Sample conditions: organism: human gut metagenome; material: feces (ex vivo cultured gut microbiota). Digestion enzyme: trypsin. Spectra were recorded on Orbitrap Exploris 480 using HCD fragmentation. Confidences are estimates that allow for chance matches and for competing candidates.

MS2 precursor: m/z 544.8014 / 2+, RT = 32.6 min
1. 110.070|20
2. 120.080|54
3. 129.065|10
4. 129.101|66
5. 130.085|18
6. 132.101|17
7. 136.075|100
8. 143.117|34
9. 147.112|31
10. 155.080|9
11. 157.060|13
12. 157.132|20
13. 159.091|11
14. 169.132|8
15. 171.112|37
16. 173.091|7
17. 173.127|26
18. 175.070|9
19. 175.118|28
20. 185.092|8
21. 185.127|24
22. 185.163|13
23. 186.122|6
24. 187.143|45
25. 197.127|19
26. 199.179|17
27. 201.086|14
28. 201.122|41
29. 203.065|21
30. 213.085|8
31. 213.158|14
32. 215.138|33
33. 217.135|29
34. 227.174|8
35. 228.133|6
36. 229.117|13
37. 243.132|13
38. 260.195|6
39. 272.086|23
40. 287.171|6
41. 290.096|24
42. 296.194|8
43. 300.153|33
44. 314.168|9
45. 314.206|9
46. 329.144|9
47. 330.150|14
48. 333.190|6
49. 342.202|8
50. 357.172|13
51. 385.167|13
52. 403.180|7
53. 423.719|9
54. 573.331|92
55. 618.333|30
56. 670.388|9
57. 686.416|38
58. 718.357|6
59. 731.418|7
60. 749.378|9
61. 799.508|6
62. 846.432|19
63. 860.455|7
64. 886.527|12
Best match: SDSILPSITR 75%; else other 25%
Measured neutral mass: 1087.588 Da
Fragment ions:
175.070	a2
175.118	y1
203.065	b2
272.086	b3-H2O
287.171	y5²⁺
290.096	b3
296.194	int(SIL-H2O)
314.206	int(SIL)
385.167	b4-H2O
403.180	b4
573.331	y5
686.416	y6
886.527	y8